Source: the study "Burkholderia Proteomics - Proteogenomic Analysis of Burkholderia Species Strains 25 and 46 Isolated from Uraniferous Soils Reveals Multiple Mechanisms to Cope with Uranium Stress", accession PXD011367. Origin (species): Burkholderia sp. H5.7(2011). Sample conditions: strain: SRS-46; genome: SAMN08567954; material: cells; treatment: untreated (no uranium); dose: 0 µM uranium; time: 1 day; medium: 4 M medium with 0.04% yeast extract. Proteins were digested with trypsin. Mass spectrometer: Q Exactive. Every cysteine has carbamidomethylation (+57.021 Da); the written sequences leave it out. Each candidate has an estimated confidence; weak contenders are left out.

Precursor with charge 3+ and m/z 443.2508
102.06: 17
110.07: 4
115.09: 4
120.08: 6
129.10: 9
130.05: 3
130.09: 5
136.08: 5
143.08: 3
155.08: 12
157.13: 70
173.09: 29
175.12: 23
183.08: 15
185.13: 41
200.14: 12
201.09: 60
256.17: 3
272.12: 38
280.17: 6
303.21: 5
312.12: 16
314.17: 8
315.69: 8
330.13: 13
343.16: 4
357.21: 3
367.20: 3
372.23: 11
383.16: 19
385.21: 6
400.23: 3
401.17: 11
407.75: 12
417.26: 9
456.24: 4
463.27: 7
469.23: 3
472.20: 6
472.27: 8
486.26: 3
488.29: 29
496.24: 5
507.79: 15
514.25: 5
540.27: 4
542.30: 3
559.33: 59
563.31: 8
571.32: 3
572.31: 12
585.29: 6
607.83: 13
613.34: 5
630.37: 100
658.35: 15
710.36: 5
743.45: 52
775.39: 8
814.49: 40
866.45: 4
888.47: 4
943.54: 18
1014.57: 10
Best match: LAEAEALAAANKR [99%]
Calculated mass: 1326.7256 Da
Error: +3.8 ppm
Cleavages seen: 12 of 12
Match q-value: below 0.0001
Observed mass: 1326.731 Da
Ions assigned: immonium E (102.06), internal-AA-CO (115.09), internal-AA (143.08), a(2) (157.13), internal-AE-CO (173.09), y(1) (175.12), internal-AE-H2O (183.08), b(2) (185.13), internal-AE (201.09), internal-ALA (256.17), internal-AEA (272.12), y(5)^2 (280.17), y(2) (303.21), internal-EAE-H2O (312.12), b(3) (314.17), y(6)^2 (315.69), internal-EAE (330.13), a(4) (357.21), b(4)-H2O (367.20), y(7)^2 (372.23), b(4) (385.21), y(3)-NH3 (400.23), internal-AEAE (401.17), y(8)^2 (407.75), y(3) (417.26), y(9)-H2O^2 (463.27), y(9)^2 (472.27), a(5) (486.26), y(4) (488.29), b(5)-H2O (496.24), y(10)^2 (507.79), b(5) (514.25), y(5)-NH3 (542.30), y(5) (559.33), y(11)-H2O^2 (563.31), y(11)^2 (572.31), b(6) (585.29), y(12)^2 (607.83), y(6)-NH3 (613.34), y(6) (630.37), y(7) (743.45), y(8) (814.49), y(9) (943.54), y(10) (1014.57)